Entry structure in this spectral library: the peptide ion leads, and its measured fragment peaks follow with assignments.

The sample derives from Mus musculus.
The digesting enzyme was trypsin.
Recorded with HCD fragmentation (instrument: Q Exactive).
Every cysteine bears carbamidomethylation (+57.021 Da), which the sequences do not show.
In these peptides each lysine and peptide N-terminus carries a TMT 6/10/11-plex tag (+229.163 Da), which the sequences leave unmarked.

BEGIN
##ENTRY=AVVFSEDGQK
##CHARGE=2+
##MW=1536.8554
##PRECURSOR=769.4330
peak 230.170 / 1000 whole tag;
peak 400.275 / 507 b2;
peak 301.207 / 451 b1;
peak 561.355 / 435 y3;
peak 499.343 / 294 b3;
peak 376.275 / 281 y1;
peak 1039.523 / 194 y7;
peak 273.212 / 181 a1;
peak 977.512 / 164 b7;
peak 248.180 / 155;
peak 646.411 / 141 b4;
peak 110.071 / 133;
peak 372.280 / 133 a2;
peak 1138.592 / 126 y8;
peak 892.455 / 120 y6;
peak 1380.738 / 112;
peak 676.381 / 99 y4;
peak 1382.747 / 94;
peak 138.055 / 88;
peak 716.412 / 78;
peak 120.081 / 75 Imm-F;
peak 115.087 / 74;
peak 188.159 / 73;
peak 733.442 / 69 b5;
peak 1379.736 / 68;
peak 211.143 / 67;
peak 1237.659 / 65 y9;
peak 173.149 / 64;
peak 183.149 / 63;
peak 175.119 / 61;
peak 862.485 / 57 b6;
peak 471.348 / 57 a3;
peak 805.422 / 53 y5;
peak 226.118 / 49;
peak 186.152 / 48;
peak 341.145 / 47;
peak 204.086 / 47;
peak 136.075 / 46;
peak 1308.698 / 46;
peak 176.159 / 45;
peak 272.171 / 42;
peak 433.296 / 41;
peak 504.333 / 41 y2;
peak 255.144 / 40;
peak 112.112 / 39;
peak 157.097 / 39;
peak 618.415 / 38 a4;
peak 1034.332 / 36;
peak 337.669 / 34;
peak 258.484 / 34;
peak 459.709 / 34;
peak 661.775 / 33;
peak 683.401 / 33;
peak 101.071 / 33 Imm-Q;
peak 1162.592 / 32 b9;
peak 232.140 / 31;
peak 313.243 / 31;
peak 1033.505 / 30;
peak 1312.559 / 30;
peak 760.924 / 29 precursor-NH3++;
peak 459.464 / 29;
peak 159.091 / 28;
peak 1031.080 / 28;
peak 198.087 / 28
END
Probability correct: 0.99